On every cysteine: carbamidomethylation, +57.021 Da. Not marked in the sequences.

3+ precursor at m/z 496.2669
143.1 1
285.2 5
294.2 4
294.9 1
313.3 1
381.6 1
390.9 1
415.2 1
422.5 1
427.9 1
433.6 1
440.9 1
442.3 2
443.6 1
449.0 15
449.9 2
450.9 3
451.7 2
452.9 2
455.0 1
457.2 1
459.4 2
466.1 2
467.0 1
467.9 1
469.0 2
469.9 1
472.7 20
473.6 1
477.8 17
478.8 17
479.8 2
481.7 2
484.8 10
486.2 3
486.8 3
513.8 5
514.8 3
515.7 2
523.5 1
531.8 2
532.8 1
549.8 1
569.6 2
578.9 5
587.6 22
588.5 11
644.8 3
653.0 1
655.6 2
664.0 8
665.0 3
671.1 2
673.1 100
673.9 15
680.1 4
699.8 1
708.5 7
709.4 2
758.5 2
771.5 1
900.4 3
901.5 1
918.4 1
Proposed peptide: AAGIEKGSGEPNKTK, probability 0.99
Mods: none; Molecular formula: C62H107N19O23; Precursor mass error: +0.1 ppm; Bond coverage: 4 of 14; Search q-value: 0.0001; Protein: Large ribosomal subunit protein uL11 (rplK, P0A0F1); Precursor neutral mass: 1485.779 Da; Residues whose order the peaks leave open: G3-E10, P11-T14
Fragment annotation: 294.2 = y5²⁺, 449.0 = y13³⁺, 472.7 = y14³⁺, 578.9 = y11-H2O²⁺, 587.6 = y11²⁺ or y5, 664.0 = y13-H2O²⁺, 671.1 = b14²⁺, 673.1 = y13²⁺, 708.5 = y14²⁺, 900.4 = b10, 901.5 = b10 13C

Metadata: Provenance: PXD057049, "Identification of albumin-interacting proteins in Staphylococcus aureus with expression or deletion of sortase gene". This sample is of Staphylococcus aureus origin. Conditions of this sample: genotype: wild type; treatment: albumin bait; extract: albumin pull-down. The protease used was trypsin. Acquired on LTQ Orbitrap Elite with CID. Low-resolution MS/MS; allow 0.5 m/z on fragment masses.